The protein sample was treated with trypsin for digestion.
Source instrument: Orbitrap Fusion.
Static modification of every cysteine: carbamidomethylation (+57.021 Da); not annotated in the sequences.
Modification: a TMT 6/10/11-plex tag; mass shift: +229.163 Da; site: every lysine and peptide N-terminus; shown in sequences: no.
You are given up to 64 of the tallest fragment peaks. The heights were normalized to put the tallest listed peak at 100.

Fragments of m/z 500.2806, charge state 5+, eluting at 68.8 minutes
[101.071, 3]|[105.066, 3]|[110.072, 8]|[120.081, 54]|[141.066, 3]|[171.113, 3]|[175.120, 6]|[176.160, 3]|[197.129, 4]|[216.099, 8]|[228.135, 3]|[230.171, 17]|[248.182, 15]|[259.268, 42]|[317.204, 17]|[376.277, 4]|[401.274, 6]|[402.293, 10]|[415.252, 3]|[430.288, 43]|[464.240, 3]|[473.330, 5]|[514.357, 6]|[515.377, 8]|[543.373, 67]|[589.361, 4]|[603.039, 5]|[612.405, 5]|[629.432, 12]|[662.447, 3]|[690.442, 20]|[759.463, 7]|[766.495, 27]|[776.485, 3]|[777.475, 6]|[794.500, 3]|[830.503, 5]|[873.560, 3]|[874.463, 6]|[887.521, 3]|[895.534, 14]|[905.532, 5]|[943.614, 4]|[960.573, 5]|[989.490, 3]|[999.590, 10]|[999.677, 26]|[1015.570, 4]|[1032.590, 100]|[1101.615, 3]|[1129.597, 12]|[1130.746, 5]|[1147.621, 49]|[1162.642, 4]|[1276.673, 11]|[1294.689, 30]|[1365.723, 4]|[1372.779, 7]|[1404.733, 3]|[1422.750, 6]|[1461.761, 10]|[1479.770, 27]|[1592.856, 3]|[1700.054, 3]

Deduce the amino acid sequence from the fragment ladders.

Converting the precursor at m/z 500.2806 (5+) to neutral mass gives 2496.367 Da.

y ladder from the C-terminus, baseline water + proton = 19.018:
y1 175.120: +156.102 = R
y3 629.432: +454.312 = a gap that could be K(+229.16) + P
y4 766.495: +137.063 = H
y5 895.534: +129.039 = E
y6 1032.590: +137.056 = H
y7 1147.621: +115.031 = possibly D
y8 1294.689: +147.068 = F
y9 1365.723: +71.034 = A
y10 1422.750: +57.027 = G
y11 1479.770: +57.020 = G
y12 1592.856: +113.086 = L/I
What remains between the final y ion and the whole peptide (MH+)? 904.52 = a stretch of undetermined residues

Starting from a proton (1.007), the b series reads from the N-terminus:
b1 317.204: +316.197 = S with the terminal +229.16
b2 430.288: +113.084 = L/I
b3 543.373: +113.085 = L/I
b4 690.442: +147.069 = F
b5 777.475: +87.033 = S
b6 905.532: +128.057 = Q

Reading, N- to C-terminus: SLLFSQLGGAF<gap 115.031>HEH<gap 454.312>R (unresolved stretches are given as masses). L stands for leucine or isoleucine, which have the same mass.

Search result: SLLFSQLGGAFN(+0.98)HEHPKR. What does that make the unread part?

N(+0.98) accounts for the 115.031 gap (calc. 115.027).
PK(+229.16) accounts for the 454.312 gap (calc. 454.311).
Whole peptide: calculated 2496.364 Da, measured 2496.367.

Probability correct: 0.99
Peaks accounted for: 175.120 (y1+), 629.432 (y3+), 766.495 (y4+), 895.534 (y5+), 1032.590 (y6+), 1147.621 (y7+), 1294.689 (y8+), 1365.723 (y9+), 1422.750 (y10+), 1479.770 (y11+), 1592.856 (y12+), 317.204 (b1+), 430.288 (b2+), 543.373 (b3+), 690.442 (b4+), 777.475 (b5+), 905.532 (b6+), 612.405 (y3-NH3+), 1015.570 (y6-NH3+), 1276.673 (y8-H2O+), 1404.733 (y10-H2O+), 1461.761 (y11-H2O+), 759.463 (b5-H2O+), 887.521 (b6-H2O+), 402.293 (a2+), 515.377 (a3+), 662.447 (a4+), 171.113 (int. LG), 216.099 (int. SQ), 228.135 (int. LGG), 101.071 (Q immonium), 110.072 (H immonium), 120.081 (F immonium), 230.171 (tag ion)